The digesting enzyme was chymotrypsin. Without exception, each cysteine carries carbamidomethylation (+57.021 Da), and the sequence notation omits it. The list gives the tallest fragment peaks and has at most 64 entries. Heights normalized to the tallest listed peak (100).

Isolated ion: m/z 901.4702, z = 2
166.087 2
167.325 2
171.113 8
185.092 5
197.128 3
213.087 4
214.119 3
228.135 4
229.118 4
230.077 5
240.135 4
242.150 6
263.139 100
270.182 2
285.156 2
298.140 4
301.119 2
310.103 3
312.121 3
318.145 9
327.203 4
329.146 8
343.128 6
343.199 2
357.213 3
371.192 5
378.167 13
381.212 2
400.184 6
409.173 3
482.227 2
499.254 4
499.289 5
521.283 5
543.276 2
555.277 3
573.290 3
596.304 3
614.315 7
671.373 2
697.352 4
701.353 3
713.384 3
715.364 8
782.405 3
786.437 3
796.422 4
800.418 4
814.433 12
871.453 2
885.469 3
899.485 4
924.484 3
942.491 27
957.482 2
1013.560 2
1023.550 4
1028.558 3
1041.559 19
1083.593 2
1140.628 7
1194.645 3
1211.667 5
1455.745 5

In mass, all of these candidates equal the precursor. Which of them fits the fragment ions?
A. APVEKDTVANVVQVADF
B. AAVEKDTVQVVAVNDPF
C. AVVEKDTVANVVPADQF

AAVEKDTVQVVAVNDPF, candidate B. In terms of matched b and y ions, the counts are 1 for A, 14 for B and 4 for C.

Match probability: 0.99
Fragment annotation:
* 166.087 = y1
* 263.139 = y2
* 378.167 = y3
* 242.150 = b3
* 371.192 = b4
* 499.289 = b5
* 614.315 = b6
* 715.364 = b7
* 814.433 = b8
* 942.491 = b9
* 1041.559 = b10
* 521.283 = b10^2
* 1140.628 = b11
* 1211.667 = b12
* 596.304 = b6-18
* 697.352 = b7-18
* 796.422 = b8-18
* 924.484 = b9-18
* 1023.550 = b10-18
* 1194.645 = b12-17
* 343.199 = a4
* 786.437 = a8
* 1013.560 = a10
* 171.113 = AV internal
* 185.092 = DP-28 internal
* 213.087 = DP internal
* 214.119 = VN internal
* 228.135 = VQ internal
* 229.118 = VE internal
* 230.077 = ND internal
* 270.182 = VVA internal
* 285.156 = AVN internal
* 327.203 = VQV internal
* 329.146 = VND internal
* 357.213 = VEK internal
* 400.184 = AVND internal